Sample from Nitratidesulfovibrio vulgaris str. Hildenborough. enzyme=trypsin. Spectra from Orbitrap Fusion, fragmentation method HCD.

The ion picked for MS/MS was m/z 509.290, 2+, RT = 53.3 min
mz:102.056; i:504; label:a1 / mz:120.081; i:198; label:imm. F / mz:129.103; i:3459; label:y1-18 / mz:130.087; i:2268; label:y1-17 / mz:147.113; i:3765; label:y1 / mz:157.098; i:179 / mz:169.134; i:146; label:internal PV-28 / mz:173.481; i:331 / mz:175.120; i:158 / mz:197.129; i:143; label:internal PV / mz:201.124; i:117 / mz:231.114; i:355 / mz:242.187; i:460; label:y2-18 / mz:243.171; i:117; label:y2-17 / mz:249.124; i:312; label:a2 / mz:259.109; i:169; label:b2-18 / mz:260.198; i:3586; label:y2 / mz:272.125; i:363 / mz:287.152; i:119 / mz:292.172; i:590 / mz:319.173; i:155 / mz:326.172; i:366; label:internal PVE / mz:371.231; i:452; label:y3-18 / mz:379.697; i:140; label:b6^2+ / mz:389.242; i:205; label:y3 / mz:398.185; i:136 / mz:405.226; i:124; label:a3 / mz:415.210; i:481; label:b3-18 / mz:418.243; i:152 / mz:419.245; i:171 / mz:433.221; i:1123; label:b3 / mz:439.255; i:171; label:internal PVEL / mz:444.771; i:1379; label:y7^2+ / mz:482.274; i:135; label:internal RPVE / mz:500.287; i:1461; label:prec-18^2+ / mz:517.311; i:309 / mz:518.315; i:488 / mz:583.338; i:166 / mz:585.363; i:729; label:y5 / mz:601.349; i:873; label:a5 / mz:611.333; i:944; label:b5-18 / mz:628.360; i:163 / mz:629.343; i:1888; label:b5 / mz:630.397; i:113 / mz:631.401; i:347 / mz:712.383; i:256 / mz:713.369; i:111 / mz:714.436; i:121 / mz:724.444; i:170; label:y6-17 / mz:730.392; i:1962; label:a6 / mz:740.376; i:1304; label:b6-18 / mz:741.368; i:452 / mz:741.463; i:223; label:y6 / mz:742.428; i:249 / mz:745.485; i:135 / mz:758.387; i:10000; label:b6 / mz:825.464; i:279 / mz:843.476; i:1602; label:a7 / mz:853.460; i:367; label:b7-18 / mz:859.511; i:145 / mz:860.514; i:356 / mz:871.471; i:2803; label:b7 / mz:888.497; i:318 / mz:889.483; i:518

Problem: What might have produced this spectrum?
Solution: EFRPVELK
Estimated confidence: 99%
Likely also present: GVDLIVVGSR (2+, m/z 507.80): 157.098 b2 | 175.120 y1 | 272.125 b3 | 319.173 y3 | 418.243 y4 | 517.311 y5 | 630.397 y6